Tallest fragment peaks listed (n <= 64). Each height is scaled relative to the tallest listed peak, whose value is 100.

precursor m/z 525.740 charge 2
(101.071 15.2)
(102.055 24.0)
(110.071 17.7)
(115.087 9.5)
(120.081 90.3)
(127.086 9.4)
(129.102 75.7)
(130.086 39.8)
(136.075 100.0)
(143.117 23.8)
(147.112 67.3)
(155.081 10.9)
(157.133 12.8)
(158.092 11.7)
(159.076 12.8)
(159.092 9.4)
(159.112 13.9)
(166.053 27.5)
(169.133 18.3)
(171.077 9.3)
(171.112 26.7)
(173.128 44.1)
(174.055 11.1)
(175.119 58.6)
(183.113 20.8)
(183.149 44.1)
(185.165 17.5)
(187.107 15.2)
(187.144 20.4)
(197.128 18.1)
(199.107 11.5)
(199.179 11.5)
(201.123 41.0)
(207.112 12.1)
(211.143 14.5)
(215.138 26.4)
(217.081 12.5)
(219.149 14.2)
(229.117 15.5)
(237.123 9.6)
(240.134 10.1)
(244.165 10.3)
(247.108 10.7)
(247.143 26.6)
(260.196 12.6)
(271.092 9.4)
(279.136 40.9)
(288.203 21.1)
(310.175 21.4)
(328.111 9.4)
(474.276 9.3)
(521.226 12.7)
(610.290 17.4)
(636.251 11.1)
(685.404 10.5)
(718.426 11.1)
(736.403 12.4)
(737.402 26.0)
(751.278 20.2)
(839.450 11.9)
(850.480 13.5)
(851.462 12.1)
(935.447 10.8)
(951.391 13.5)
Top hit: VSIDN[+0.9840]WC[+57.0215]R
Confidence: fairly high
Formula: C44H67N13O15S
Matched intensity: 12%
Source protein: Amyloid beta precursor like protein 2 (APLP2, Q06481)
Protein positions: 110-117
Measured neutral mass: 1049.465 Da
Assigned peaks: 175.119 y1; 521.226 y3; 636.251 y4; 751.278 y5; 951.391 y7; 187.107 b2; 158.092 y1-NH3; 159.112 a2; 159.092 immonium W

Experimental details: The origin of the sample is Homo sapiens. Palaeoproteomic analysis of archaeological human dental calculus from a long-used mountain cemetery, spanning about 3000 BCE to 1400 CE. It traces dairy consumption, including the milk species, over time alongside isotope evidence for millet consumption. Each run is calculus from one individual, with one individual injected twice. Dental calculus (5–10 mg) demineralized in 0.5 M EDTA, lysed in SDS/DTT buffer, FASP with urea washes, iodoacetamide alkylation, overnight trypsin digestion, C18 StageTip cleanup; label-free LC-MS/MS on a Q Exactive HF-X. Sample conditions: material: dental calculus; extract: EDTA demineralization, FASP tryptic digest. Proteins were digested with trypsin.